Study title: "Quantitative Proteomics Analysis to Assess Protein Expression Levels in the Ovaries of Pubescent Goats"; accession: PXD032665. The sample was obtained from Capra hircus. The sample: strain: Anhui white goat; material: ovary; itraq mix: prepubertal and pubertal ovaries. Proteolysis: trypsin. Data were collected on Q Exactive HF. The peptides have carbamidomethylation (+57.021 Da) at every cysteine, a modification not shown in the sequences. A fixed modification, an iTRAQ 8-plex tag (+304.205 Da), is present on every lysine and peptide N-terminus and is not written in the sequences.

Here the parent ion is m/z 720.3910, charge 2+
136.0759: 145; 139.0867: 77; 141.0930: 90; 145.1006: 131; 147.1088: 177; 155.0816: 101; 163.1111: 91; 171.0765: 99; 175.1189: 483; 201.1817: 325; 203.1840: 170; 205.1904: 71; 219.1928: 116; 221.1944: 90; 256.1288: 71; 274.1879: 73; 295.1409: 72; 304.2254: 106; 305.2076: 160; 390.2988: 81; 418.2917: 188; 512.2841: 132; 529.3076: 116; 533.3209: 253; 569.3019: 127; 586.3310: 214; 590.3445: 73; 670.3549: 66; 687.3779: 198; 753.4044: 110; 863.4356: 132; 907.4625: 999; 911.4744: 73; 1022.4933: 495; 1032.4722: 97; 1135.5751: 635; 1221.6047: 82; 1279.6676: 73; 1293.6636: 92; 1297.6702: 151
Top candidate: IN(deam)GYTGPGTVR
Confidence in the match: 99%
PTMs: deamidation on N2; Elemental formula: C56[13C]7H102N17[15N]O20; Theoretical neutral mass: 1438.7723 Da; Error: -3.4 ppm; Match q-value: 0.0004; Order not shown by the fragments: P7-T9
Identified fragments: 907.4625 y9, 1022.4933 y10, 175.1189 y1, 533.3209 b2, 586.3310 y6, 687.3779 y7, 418.2917 b1, 136.0759 Y immonium, 512.2841 y5-NH3, 569.3019 y6-NH3, 529.3076 y5, 753.4044 b4, 155.0816 int(GP), 390.2988 a1, 590.3445 b3, 274.1879 y2, 911.4744 b6, 256.1288 int(TGP), 670.3549 y7-NH3